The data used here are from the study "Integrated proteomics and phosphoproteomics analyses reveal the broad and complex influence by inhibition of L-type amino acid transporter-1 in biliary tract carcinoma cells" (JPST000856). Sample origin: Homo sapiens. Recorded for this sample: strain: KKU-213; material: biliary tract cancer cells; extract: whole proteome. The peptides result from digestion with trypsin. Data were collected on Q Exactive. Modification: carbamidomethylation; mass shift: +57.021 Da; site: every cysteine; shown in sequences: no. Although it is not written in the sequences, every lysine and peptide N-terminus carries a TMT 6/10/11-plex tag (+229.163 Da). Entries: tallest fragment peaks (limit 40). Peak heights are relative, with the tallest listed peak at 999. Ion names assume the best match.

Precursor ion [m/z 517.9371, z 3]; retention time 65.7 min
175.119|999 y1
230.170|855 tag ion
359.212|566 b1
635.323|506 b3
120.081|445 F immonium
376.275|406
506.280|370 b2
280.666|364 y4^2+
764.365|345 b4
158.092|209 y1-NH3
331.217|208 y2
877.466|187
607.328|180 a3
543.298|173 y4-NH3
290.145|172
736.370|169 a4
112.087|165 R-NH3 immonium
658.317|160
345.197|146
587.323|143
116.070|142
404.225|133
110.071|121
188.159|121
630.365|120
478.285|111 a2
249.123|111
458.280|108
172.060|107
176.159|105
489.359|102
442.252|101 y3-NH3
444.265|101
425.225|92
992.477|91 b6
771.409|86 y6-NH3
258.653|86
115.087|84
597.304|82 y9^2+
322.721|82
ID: EFEELDTQRR (confidence 0.99)
Elemental formula: C63[13C]4H107N18[15N]O23 | Mass error: +0.2 ppm | Share of listed intensity explained: 68% | Cleavages seen: 7 of 9 | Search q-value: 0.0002 | Protein match: Tyrosine-protein phosphatase non-receptor type 2 (PTPN2, P17706) | Precursor neutral mass: 1550.789 Da